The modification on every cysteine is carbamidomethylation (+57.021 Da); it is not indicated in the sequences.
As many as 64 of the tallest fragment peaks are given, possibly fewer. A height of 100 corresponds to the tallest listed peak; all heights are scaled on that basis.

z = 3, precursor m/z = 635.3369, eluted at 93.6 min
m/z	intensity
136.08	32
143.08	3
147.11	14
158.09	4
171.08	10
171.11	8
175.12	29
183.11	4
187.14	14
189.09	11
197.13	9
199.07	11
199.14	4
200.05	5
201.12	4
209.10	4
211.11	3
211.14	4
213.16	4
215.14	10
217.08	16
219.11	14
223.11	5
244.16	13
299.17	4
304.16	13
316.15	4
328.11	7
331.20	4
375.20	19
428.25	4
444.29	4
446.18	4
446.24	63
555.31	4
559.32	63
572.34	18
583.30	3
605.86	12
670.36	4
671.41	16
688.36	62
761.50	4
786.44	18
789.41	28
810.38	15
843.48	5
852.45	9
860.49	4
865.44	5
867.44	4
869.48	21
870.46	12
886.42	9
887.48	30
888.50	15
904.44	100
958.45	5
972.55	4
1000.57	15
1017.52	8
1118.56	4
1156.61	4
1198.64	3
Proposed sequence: KTTLQVDTLN(deam)TELAAER - very high
Modified residues: deamidation on N10
Molecular formula: C80H138N22O31
Monoisotopic mass: 1902.9898 Da
Error: -0.5 ppm
Intensity explained: 70%
Bond coverage: 13 of 16
Protein match: Myosin-10 (Myh10, Q61879)
Position in protein: 1761-1777
Organism: Mus musculus
Observed mass: 1902.989 Da
Order not shown by the fragments: K1-T3, L4-Q5
Assigned peaks: 175.12 is y1; 304.16 is y2; 375.20 is y3; 446.24 is y4; 559.32 is y5; 688.36 is y6; 789.41 is y7; 904.44 is y8; 1017.52 is y9; 1118.56 is y10; 331.20 is b3; 572.34 is b5; 671.41 is b6; 786.44 is b7; 887.48 is b8; 1000.57 is b9; 865.44 is b16²⁺; 158.09 is y1-NH3; 886.42 is y8-H2O; 555.31 is b5-NH3; 870.46 is b8-NH3; 1198.64 is b11-H2O; 143.08 is int AA; 187.14 is int TL-CO; 189.09 is int DT-CO; 197.13 is int TL-H2O; 199.07 is int DT-H2O; 215.14 is int TL; 217.08 is int DT; 316.15 is int VDT

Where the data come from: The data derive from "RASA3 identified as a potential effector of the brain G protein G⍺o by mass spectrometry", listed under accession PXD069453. Sample origin: Mus musculus. Conditions of this sample: material: whole brain lysate immunoprecipitate; treatment: anti-Gαo IP, GTPγS; dose: 100 µM nucleotide; extract: gel plug in-gel tryptic digest. Peptides were produced with trypsin as the protease. Fragmentation by HCD; spectra measured on Q Exactive Plus.